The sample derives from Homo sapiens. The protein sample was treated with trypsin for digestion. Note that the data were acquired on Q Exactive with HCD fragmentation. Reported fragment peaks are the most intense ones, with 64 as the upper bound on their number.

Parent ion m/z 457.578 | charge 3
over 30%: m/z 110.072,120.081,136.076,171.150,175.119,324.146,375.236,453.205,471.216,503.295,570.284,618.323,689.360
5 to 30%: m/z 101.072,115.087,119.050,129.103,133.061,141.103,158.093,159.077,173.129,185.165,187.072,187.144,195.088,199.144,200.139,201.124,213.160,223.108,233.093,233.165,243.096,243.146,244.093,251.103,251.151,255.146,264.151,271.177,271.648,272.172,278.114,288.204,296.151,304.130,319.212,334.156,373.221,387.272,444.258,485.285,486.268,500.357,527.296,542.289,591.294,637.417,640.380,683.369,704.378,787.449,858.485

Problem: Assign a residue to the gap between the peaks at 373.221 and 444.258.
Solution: The gap is 71.037, which matches alanine (A), residue mass 71.037.

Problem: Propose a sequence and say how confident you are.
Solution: VVYSAFLM[Oxidation]ATPR
Confidence: 99%
Other candidates: none

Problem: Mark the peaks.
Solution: immonium Y = 136.076; a2 = 171.150; y1 = 175.119; immonium F = 120.081; y5-64 = 527.296; y4 = 444.258; y5^2 = 296.151; b2 = 199.144; y5 = 591.294; y2 = 272.172; y1-17 = 158.093; y2-17 = 255.146; y6-64 = 640.380; y3 = 373.221; y6 = 704.378; y5-64^2 = 264.151; y8-64 = 858.485; y7-64 = 787.449

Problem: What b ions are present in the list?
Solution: b2.

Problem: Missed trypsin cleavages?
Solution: Zero.

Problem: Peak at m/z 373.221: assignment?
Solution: The peak at m/z 373.221 comes from y3, that is, the last 3 residues (TPR), charge 1+.

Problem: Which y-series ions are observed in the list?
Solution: y1, y2, y3, y4, y5 and y6.